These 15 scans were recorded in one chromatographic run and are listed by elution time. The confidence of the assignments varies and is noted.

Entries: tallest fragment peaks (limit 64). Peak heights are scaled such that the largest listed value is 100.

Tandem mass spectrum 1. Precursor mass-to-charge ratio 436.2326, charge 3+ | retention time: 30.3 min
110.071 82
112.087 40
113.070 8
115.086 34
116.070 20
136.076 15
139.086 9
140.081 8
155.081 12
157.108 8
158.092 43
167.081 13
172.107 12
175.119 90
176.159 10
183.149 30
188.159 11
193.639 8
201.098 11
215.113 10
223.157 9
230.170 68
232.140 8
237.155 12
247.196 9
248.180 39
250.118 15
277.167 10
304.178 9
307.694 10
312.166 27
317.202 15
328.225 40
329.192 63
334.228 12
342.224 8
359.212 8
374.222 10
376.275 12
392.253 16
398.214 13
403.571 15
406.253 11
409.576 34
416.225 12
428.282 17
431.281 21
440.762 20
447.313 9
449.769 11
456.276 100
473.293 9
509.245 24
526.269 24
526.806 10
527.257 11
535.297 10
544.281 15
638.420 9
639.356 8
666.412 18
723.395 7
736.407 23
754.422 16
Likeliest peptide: [TMT6plex]-SRPIQS[Phospho]PGR
Probability: 0.99
Modified residues: a TMT 6/10/11-plex tag on the N-terminus and phosphorylation on S6
Monoisotopic mass: 1305.6757 Da
Backbone bonds with an ion: 7 of 8
Precursor neutral mass: 1305.676 Da
Peak labels:
ion	m/z
imm R-NH3	112.087
y1-H2O+	157.108
y1-NH3+	158.092
y1+	175.119
y2-NH3+	215.113
tag ion	230.170
y2+	232.140
b2++	237.155
b3-NH3++	277.167
y3-NH3+	312.166
b1+	317.202
y3+	329.192
b4++	342.224
y4-H3PO4+	398.214
p-H3PO4+++	403.571
b5++	406.253
b6-H3PO4++	440.762
b2-NH3+	456.276
y5-H3PO4+	526.269
y6-H3PO4+	639.356
b4-NH3+	666.412
y7-H3PO4+	736.407

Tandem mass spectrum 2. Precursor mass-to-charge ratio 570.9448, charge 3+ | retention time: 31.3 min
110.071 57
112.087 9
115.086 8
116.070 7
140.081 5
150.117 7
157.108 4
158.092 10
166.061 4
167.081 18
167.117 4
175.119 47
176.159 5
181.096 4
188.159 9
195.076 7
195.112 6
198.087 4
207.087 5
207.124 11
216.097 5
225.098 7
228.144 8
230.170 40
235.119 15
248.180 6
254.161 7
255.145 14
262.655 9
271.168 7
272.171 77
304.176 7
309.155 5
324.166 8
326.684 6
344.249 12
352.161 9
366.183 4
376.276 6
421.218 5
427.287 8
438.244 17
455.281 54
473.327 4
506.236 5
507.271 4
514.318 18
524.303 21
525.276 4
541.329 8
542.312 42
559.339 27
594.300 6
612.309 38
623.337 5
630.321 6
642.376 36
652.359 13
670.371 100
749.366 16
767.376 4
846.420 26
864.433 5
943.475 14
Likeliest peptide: [TMT6plex]-PQSQPPHSSPS[Phospho]PR
Probability: 0.90
Also possible: [TMT6plex]-PQSQPPHSS[Phospho]PSPR (confidence 0.05)
Modified residues: a TMT 6/10/11-plex tag on the N-terminus and phosphorylation on S11
Monoisotopic mass: 1709.8089 Da
Backbone bonds with an ion: 5 of 12
Precursor neutral mass: 1709.813 Da
Peak labels (top candidate):
ion	m/z
imm H	110.071
imm R-NH3	112.087
y1-H2O+	157.108
y1-NH3+	158.092
internal PP-CO	167.117
y1+	175.119
internal PP	195.112
internal QS-H2O	198.087
internal HS-H2O	207.087
internal PH-CO	207.124
internal QS	216.097
internal HS	225.098
tag ion	230.170
internal PH	235.119
y2-H2O+	254.161
y2-NH3+	255.145
y2+	272.171
a2+	427.287
y4-H3PO4+	438.244
b2+	455.281
internal PPHSS	506.236
a3+	514.318
b3-H2O+	524.303
y5-H3PO4+	525.276
b3+	542.312
y6-H3PO4+	612.309
a4+	642.376
b4-H2O+	652.359
b4+	670.371
y7-H3PO4+	749.366
y8-H3PO4+	846.420
y9-H3PO4+	943.475

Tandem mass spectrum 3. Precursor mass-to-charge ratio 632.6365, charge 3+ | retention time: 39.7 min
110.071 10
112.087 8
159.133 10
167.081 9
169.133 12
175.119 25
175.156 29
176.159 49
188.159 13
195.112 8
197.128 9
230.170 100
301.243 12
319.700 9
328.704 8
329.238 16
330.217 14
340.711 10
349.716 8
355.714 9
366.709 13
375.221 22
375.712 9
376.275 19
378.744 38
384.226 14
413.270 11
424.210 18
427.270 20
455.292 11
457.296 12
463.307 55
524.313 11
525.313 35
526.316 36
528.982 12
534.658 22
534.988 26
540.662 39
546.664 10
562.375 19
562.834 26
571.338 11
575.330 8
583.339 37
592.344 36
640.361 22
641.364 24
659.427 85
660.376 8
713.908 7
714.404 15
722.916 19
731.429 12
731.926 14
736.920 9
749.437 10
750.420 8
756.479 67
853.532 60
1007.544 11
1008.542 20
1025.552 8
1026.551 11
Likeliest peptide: [TMT6plex]-S[Phospho]RS[Phospho]RS[Phospho]PPPVSK[TMT6plex]
Probability: 0.60
Precursor neutral mass: 1894.888 Da
Peak labels:
ion	m/z
imm R-NH3	112.087
tag ion	230.170
y4++	330.217
y1+	376.275
y5++	378.744
y6++	427.270
b2-H3PO4+	455.292
y2+	463.307
y3+	562.375
y4+	659.427
y5+	756.479
y6+	853.532

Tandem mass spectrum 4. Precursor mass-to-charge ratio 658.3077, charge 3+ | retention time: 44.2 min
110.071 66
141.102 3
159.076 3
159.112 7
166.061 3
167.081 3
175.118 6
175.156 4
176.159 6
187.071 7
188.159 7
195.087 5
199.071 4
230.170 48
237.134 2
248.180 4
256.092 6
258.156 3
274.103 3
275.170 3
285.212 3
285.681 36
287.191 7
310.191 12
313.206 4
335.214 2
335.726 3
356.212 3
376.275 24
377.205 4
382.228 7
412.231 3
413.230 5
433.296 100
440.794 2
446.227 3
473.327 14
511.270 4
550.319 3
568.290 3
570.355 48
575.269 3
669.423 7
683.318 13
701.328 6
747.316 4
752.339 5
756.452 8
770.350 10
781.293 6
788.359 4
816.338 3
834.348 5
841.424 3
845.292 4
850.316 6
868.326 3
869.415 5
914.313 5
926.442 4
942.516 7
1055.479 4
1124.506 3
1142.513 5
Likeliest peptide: [TMT6plex]-M[Oxidation]S[Phospho]EGDSVGESVHGK[TMT6plex]
Probability: 0.99
Modified residues: a TMT 6/10/11-plex tag on the N-terminus, oxidation on M1, phosphorylation on S2 and a TMT 6/10/11-plex tag on K14
Monoisotopic mass: 1971.9015 Da
Backbone bonds with an ion: 8 of 13
Precursor neutral mass: 1971.901 Da
Peak labels:
ion	m/z
imm H	110.071
internal EG-CO	159.076
internal EG	187.071
internal HG	195.087
tag ion	230.170
internal VH	237.134
internal GES-H2O	256.092
internal GES	274.103
y3++	285.681
y4++	335.214
y1+	376.275
b1+	377.205
y2+	433.296
b2-H3PO4+	446.227
y3+	570.355
b3-H3PO4+	575.269
y4+	669.423
b5-H3PO4+	747.316
y5+	756.452
b5-CH4SO+	781.293
b6-H3PO4+	834.348
b5+	845.292
b6-CH4SO+	868.326
b6-H2O+	914.313
y7+	942.516

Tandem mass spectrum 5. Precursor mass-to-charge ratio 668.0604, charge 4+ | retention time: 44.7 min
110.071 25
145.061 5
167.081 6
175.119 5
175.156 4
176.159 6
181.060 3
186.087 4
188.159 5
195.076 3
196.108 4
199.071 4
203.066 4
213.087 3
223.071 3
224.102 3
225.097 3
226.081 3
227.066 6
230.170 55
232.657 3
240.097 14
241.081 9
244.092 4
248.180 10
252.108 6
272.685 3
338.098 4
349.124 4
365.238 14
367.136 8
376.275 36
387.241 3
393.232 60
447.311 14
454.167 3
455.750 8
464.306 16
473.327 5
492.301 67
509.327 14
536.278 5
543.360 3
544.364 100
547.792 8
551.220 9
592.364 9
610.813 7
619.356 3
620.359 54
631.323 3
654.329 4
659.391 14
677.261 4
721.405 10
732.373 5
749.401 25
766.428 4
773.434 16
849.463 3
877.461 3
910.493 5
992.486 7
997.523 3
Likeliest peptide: [TMT6plex]-YVQEQDSGQSGS[Phospho]PSHNDPAK[TMT6plex]
Probability: 0.95
Modified residues: a TMT 6/10/11-plex tag on the N-terminus, phosphorylation on S12 and a TMT 6/10/11-plex tag on K20
Monoisotopic mass: 2668.2172 Da
Backbone bonds with an ion: 14 of 19
Precursor neutral mass: 2668.212 Da
Peak labels:
ion	m/z
imm H	110.071
internal SG	145.061
internal GQ	186.087
internal DS	203.066
internal DP	213.087
internal SH	225.097
tag ion	230.170
internal QD	244.092
internal HN	252.108
y3++	272.685
a1+	365.238
internal HND	367.136
y1+	376.275
b1+	393.232
y2+	447.311
internal SHND	454.167
y6++	455.750
a2+	464.306
b2+	492.301
y3+	544.364
y8++	547.792
internal PSHND	551.220
a3+	592.364
y10-H3PO4++	610.813
b3+	620.359
y11-H3PO4++	654.329
y4+	659.391
a4+	721.405
b4-NH3+	732.373
b4+	749.401
y5+	773.434
a5+	849.463
b5+	877.461
y6+	910.493
b6+	992.486
y7+	997.523

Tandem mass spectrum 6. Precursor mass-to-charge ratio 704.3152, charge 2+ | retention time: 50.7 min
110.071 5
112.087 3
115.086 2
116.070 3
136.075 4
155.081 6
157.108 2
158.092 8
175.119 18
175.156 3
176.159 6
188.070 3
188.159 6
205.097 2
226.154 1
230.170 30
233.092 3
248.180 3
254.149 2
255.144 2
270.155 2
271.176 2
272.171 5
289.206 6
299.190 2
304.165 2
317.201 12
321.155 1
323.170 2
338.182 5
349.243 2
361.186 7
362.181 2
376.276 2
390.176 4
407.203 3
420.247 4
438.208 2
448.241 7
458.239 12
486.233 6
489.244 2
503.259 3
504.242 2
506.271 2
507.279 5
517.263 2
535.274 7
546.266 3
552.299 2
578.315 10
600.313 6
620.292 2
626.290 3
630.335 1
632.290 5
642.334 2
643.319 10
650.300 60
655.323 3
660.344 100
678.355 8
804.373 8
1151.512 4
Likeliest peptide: [TMT6plex]-SMSDPGVS[Phospho]YR
Probability: 0.99
Modified residues: a TMT 6/10/11-plex tag on the N-terminus and phosphorylation on S8
Monoisotopic mass: 1406.6104 Da
Backbone bonds with an ion: 7 of 9
Precursor neutral mass: 1406.616 Da
Peak labels:
ion	m/z
imm R-NH3	112.087
imm Y	136.075
internal PG	155.081
y1-H2O+	157.108
y1-NH3+	158.092
y1+	175.119
tag ion	230.170
internal PGV	254.149
a1+	289.206
b1+	317.201
y2-NH3+	321.155
y2+	338.182
y3-H3PO4+	407.203
a2+	420.247
b2+	448.241
y4-H3PO4+	506.271
a3+	507.279
b3-H2O+	517.263
b3+	535.274
b4-H2O+	632.290
b4+	650.300
p-H3PO4++	655.323
y6-H3PO4+	660.344
b6+	804.373

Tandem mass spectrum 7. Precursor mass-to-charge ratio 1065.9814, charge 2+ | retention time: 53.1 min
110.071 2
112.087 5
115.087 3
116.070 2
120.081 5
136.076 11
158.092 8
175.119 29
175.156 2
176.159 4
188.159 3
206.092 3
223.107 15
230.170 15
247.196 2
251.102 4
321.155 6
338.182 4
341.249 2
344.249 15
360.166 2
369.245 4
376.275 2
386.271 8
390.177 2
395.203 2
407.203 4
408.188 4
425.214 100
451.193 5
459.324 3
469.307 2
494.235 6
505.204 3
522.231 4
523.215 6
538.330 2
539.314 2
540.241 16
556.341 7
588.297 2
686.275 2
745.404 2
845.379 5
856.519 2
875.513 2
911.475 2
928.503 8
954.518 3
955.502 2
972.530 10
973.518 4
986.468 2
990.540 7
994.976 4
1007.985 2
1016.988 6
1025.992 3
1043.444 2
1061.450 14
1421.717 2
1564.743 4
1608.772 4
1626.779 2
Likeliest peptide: [TMT6plex]-RTSSTLDSEGT[Phospho]FN[Deamidated]SYR
Probability: 0.90
Modified residues: a TMT 6/10/11-plex tag on the N-terminus, phosphorylation on T11 and deamidation on N13
Monoisotopic mass: 2129.9469 Da
Backbone bonds with an ion: 7 of 15
Precursor neutral mass: 2129.948 Da
Peak labels:
ion	m/z
imm R-NH3	112.087
imm F	120.081
imm Y	136.076
y1-NH3+	158.092
y1+	175.119
internal SY-CO	223.107
tag ion	230.170
internal SY	251.102
y2-NH3+	321.155
y2+	338.182
b1+	386.271
y3-H2O+	407.203
y3-NH3+	408.188
y3+	425.214
a2+	459.324
b2-H2O+	469.307
y4-H2O+	522.231
y4-NH3+	523.215
y4+	540.241
b3-H2O+	556.341
b5-NH3+	745.404
b6+	875.513
b7-H2O+	972.530
b7-NH3+	973.518
b7+	990.540
p-H3PO4++	1016.988
y9-H3PO4+	1043.444
b13-H3PO4+	1608.772

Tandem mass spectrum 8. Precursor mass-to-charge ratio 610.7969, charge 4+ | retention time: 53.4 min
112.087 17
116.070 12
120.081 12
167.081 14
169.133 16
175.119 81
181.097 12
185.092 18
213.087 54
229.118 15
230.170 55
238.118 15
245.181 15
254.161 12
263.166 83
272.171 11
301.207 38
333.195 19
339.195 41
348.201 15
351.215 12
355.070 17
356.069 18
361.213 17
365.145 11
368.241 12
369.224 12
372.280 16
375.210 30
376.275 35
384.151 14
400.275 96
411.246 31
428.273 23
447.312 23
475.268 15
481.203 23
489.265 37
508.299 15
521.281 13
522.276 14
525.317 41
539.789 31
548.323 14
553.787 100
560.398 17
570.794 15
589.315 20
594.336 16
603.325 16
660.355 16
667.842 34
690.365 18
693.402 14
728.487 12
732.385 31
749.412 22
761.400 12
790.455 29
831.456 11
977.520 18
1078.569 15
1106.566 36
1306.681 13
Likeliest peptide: [TMT6plex]-RSFEVEEVETPNST[Phospho]PPRR as its M+1 isotope
Probability: 0.85
Modified residues: a TMT 6/10/11-plex tag on the N-terminus and phosphorylation on T14
Monoisotopic mass: 2438.1794 Da
Backbone bonds with an ion: 8 of 17
Precursor neutral mass: 2439.158 Da (M+1 peak)
Peak labels:
ion	m/z
imm R-NH3	112.087
imm F	120.081
y1+	175.119
internal EV	229.118
tag ion	230.170
internal PR	254.161
y4++	263.166
y6-H3PO4++	348.201
internal PPR	351.215
b4++	375.210
y3-NH3+	411.246
y3+	428.273
b6++	489.265
y4-NH3+	508.299
b7++	553.787
b8++	603.325
b9++	667.842
b4-NH3+	732.385
b4+	749.412
b5-NH3+	831.456
b6+	977.520
a7+	1078.569
b7+	1106.566

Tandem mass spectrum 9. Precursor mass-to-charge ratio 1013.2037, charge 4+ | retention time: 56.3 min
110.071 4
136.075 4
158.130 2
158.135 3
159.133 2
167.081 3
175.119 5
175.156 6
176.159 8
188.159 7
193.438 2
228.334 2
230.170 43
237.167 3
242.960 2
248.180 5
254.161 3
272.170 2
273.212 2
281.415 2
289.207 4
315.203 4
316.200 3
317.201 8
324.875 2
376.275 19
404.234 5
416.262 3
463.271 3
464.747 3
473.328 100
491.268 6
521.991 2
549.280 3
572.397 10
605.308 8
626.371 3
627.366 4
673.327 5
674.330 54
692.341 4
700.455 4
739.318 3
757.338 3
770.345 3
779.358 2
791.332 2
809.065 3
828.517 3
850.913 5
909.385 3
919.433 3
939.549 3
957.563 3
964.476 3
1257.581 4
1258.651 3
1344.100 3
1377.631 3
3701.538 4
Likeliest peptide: [TMT6plex]-SSSNSPRTS[Phospho]ETDDGVVGK[TMT6plex]S[Phospho]S[Phospho]DGEDEQQVPK[TMT6plex]
Probability: 0.20
Also possible: [TMT6plex]-SSSNSPRTSET[Phospho]DDGVVGK[TMT6plex]S[Phospho]S[Phospho]DGEDEQQVPK[TMT6plex] (confidence 0.15); [TMT6plex]-SSSNSPRT[Phospho]SETDDGVVGK[TMT6plex]S[Phospho]S[Phospho]DGEDEQQVPK[TMT6plex] (confidence 0.15); [TMT6plex]-SSSNS[Phospho]PRTSETDDGVVGK[TMT6plex]S[Phospho]S[Phospho]DGEDEQQVPK[TMT6plex] (confidence 0.15)
Precursor neutral mass: 4048.786 Da
Peak labels (top candidate):
ion	m/z
tag ion	230.170
y2++	237.167
internal PR	254.161
a1+	289.207
b1+	317.201
y1+	376.275
b2+	404.234
a3+	463.271
y2+	473.328
b3+	491.268
y3+	572.397
b4+	605.308
b11-H3PO4++	673.327
b5-H2O+	674.330
b5+	692.341
y4+	700.455
y5+	828.517
y6-H2O+	939.549
y6+	957.563
y9+	1258.651

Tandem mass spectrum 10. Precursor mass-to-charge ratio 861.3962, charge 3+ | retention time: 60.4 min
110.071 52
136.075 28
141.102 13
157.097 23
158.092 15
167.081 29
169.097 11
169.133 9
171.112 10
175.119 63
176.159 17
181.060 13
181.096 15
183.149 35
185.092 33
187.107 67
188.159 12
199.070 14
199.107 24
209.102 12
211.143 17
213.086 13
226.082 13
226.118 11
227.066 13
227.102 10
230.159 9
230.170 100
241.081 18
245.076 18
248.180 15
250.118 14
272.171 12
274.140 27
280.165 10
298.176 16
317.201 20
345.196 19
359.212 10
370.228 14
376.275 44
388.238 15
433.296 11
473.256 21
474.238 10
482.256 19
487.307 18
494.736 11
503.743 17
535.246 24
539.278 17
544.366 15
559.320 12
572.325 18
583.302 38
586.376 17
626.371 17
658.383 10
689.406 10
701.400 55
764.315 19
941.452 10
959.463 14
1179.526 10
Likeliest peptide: [TMT6plex]-DHTPS[Phospho]QELALTQSVGGDSSADR as its M+2 isotope
Probability: 0.70
Also possible: [TMT6plex]-DHT[Phospho]PSQELALTQSVGGDSSADR as its M+2 isotope (confidence 0.10)
Precursor neutral mass: 2581.167 Da (M+2 peak)
Peak labels (top candidate):
ion	m/z
imm H	110.071
y1-NH3+	158.092
y1+	175.119
y3++	181.096
tag ion	230.170
a1+	317.201
b1+	345.196
b2+	482.256
b7-H3PO4++	503.743
y5+	535.246
b3+	583.302
y8+	764.315
y12+	1179.526

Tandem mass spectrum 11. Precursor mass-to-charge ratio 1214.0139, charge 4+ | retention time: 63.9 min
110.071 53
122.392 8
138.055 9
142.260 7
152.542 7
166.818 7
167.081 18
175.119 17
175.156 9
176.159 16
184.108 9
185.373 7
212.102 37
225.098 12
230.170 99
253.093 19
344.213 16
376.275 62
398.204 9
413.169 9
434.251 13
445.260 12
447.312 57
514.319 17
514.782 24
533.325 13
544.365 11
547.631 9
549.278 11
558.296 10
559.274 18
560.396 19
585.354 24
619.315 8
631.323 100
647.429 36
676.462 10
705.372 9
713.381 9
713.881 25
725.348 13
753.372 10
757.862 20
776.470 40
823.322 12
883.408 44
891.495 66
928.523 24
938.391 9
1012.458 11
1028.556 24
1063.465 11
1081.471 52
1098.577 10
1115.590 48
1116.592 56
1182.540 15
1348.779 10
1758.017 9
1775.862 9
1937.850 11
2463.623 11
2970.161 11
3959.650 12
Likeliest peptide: [TMT6plex]-NTADHDESPPRT[Phospho]PTGNAPS[Phospho]S[Phospho]ESDIDISS[Phospho]PNVSHDESIAK[TMT6plex]
Probability: 0.15
Also possible: [TMT6plex]-NTADHDESPPRT[Phospho]PT[Phospho]GNAPS[Phospho]SESDIDISS[Phospho]PNVSHDESIAK[TMT6plex] (confidence 0.10); [TMT6plex]-NTADHDESPPRT[Phospho]PT[Phospho]GNAPSS[Phospho]ESDIDISS[Phospho]PNVSHDESIAK[TMT6plex] (confidence 0.10); [TMT6plex]-NTADHDESPPRT[Phospho]PTGNAPS[Phospho]S[Phospho]ES[Phospho]DIDISSPNVSHDESIAK[TMT6plex] (confidence 0.05)
Precursor neutral mass: 4852.026 Da
Peak labels (top candidate):
ion	m/z
imm H	110.071
internal PN-CO	184.108
internal PN	212.102
internal SH	225.098
tag ion	230.170
internal DH	253.093
b1+	344.213
y1+	376.275
internal PNVS	398.204
b2+	445.260
y2+	447.312
y7++	514.782
y8++	558.296
y3+	560.396
b4+	631.323
y4+	647.429
y11++	713.381
b11++	725.348
y5+	776.470
b6+	883.408
y6+	891.495
b7+	1012.458
y7+	1028.556
b8-H2O+	1081.471
y8+	1115.590
y8+ isotope	1116.592

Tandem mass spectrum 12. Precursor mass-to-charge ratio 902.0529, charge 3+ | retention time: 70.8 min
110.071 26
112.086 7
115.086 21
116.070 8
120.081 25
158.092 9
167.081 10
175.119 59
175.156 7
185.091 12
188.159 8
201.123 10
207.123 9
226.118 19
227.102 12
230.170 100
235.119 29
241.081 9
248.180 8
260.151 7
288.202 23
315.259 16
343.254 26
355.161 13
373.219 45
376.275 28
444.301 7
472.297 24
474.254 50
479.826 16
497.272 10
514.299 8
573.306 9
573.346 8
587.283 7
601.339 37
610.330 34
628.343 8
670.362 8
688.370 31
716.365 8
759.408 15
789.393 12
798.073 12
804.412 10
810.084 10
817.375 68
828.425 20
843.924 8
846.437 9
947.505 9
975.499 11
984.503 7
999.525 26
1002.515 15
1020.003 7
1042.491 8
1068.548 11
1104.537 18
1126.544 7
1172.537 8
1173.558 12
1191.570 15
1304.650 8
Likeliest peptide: [TMT6plex]-LEESASFES[Phospho]LS[Phospho]PSSRPAS[Phospho]PTR
Probability: 0.20
Also possible: [TMT6plex]-LEESASFESLS[Phospho]PSS[Phospho]RPAS[Phospho]PTR (confidence 0.15); [TMT6plex]-LEESASFESLS[Phospho]PS[Phospho]SRPAS[Phospho]PTR (confidence 0.15); [TMT6plex]-LEESASFESLSPS[Phospho]S[Phospho]RPAS[Phospho]PTR (confidence 0.10)
Precursor neutral mass: 2703.137 Da
Peak labels (top candidate):
ion	m/z
imm R-NH3	112.086
imm F	120.081
y1-NH3+	158.092
y1+	175.119
tag ion	230.170
a1+	315.259
b1+	343.254
y3+	373.219
a2+	444.301
b2+	472.297
a3+	573.346
b3+	601.339
y6-H3PO4+	610.330
b4-H2O+	670.362
b4+	688.370
b5+	759.408
b6-H2O+	828.425
b6+	846.437
b7-H2O+	975.499
b8-H2O+	1104.537
b9-H3PO4+	1191.570
b10-H3PO4+	1304.650

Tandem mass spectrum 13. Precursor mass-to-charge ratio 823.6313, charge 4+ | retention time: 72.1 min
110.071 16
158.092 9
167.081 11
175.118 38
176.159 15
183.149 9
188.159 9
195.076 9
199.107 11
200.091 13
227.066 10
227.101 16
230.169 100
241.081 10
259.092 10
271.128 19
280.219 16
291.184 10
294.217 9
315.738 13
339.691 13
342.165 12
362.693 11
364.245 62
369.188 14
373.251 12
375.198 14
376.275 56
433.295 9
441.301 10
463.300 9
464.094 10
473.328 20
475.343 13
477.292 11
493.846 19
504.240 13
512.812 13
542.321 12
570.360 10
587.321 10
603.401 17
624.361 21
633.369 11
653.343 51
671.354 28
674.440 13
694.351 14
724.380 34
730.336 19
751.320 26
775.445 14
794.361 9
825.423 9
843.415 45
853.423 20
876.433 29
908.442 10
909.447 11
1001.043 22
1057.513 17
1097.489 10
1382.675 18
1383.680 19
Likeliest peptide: [TMT6plex]-K[TMT6plex]AS[Phospho]PEAAS[Phospho]T[Phospho]PRDPIDVDLPEEAER
Probability: 0.85
Modified residues: a TMT 6/10/11-plex tag on the N-terminus, a TMT 6/10/11-plex tag on K1, phosphorylation on S3, phosphorylation on S8 and phosphorylation on T9
Monoisotopic mass: 3290.4916 Da
Backbone bonds with an ion: 8 of 23
Precursor neutral mass: 3290.496 Da
Peak labels:
ion	m/z
y1-NH3+	158.092
y1+	175.118
tag ion	230.169
b1++	294.217
b3-H3PO4++	364.245
internal PRD	369.188
y3+	375.198
b5-H3PO4++	477.292
y4+	504.240
b6-H3PO4++	512.812
internal PRDPID	694.351
y6+	730.336
y7+	843.415
y9+	1057.513
y12+	1382.675
y12+ isotope	1383.680

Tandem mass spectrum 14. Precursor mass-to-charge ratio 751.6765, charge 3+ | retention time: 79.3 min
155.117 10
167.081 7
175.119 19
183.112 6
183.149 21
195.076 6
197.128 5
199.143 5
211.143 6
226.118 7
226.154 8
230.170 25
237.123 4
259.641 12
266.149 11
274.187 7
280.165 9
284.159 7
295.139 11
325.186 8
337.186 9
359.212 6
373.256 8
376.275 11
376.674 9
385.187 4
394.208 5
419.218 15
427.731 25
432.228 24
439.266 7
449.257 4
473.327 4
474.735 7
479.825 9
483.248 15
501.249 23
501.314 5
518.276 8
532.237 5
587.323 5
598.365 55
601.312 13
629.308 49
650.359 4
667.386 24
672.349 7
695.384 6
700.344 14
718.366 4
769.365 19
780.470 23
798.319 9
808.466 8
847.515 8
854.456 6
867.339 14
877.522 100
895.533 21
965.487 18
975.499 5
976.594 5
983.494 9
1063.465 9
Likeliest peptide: [TMT6plex]-SDS[Phospho]QAS[Phospho]LTVPLS[Phospho]PQVVR
Probability: 0.80
Also possible: [TMT6plex]-SDS[Phospho]QASLT[Phospho]VPLS[Phospho]PQVVR (confidence 0.15)
Precursor neutral mass: 2252.008 Da
Peak labels (top candidate):
ion	m/z
y1+	175.119
internal PL-CO	183.149
internal VP	197.128
internal VV	199.143
internal PL	211.143
internal PQ	226.118
tag ion	230.170
y2+	274.187
internal PQV	325.186
y3+	373.256
b2+	432.228
y8-H3PO4++	439.266
b3-H3PO4+	501.249
y4+	501.314
y5+	598.365
b4-H3PO4+	629.308
y6-H3PO4+	667.386
b5-H3PO4+	700.344
y7-H3PO4+	780.470
b5+	798.319
b6-H3PO4+	867.339
y8-H3PO4+	877.522
y8+	975.499
y9-H3PO4+	976.594

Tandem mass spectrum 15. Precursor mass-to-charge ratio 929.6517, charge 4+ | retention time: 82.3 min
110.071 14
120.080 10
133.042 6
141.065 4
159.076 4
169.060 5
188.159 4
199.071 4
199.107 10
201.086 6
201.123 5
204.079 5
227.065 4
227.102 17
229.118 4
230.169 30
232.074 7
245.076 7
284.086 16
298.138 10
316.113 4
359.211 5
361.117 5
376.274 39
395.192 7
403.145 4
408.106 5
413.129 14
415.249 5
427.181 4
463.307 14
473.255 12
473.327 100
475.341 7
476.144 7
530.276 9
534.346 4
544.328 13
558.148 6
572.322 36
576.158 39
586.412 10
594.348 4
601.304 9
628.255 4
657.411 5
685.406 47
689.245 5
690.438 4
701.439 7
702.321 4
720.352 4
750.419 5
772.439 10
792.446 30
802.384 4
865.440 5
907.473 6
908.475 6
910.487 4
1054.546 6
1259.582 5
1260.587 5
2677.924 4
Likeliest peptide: [TMT6plex]-ENVISS[Phospho]S[Phospho]PEDSGM[Oxidation]GNDISAEDIC[Carbamidomethyl]AEDIPK[TMT6plex] as its M+2 isotope
Probability: 0.50
Also possible: [TMT6plex]-ENVISS[Phospho]S[Phospho]PEDSGM[Oxidation]GN[Deamidated]DISAEDIC[Carbamidomethyl]AEDIPK[TMT6plex] as its M+1 isotope (confidence 0.10); [TMT6plex]-ENVISSS[Phospho]PEDS[Phospho]GM[Oxidation]GNDISAEDIC[Carbamidomethyl]AEDIPK[TMT6plex] as its M+2 isotope (confidence 0.10); [TMT6plex]-ENVISSS[Phospho]PEDSGM[Oxidation]GNDIS[Phospho]AEDIC[Carbamidomethyl]AEDIPK[TMT6plex] as its M+2 isotope (confidence 0.05)
Precursor neutral mass: 3714.578 Da (M+2 peak)
Peak labels (top candidate):
ion	m/z
imm C(cam)	133.042
tag ion	230.169
internal AED	316.113
b1+	359.211
internal C[Carbamidomethyl]AE	361.117
y1+	376.274
internal SAED	403.145
b2+	473.255
y2+	473.327
internal C[Carbamidomethyl]AED	476.144
a3+	544.328
b3+	572.322
y3+	586.412
a4+	657.411
b4+	685.406
y4+	701.439
b5+	772.439

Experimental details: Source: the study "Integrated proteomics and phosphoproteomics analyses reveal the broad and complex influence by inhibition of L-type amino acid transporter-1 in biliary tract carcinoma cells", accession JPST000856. The material is from Homo sapiens. Protein cleavage by trypsin. Instrument used: Q Exactive.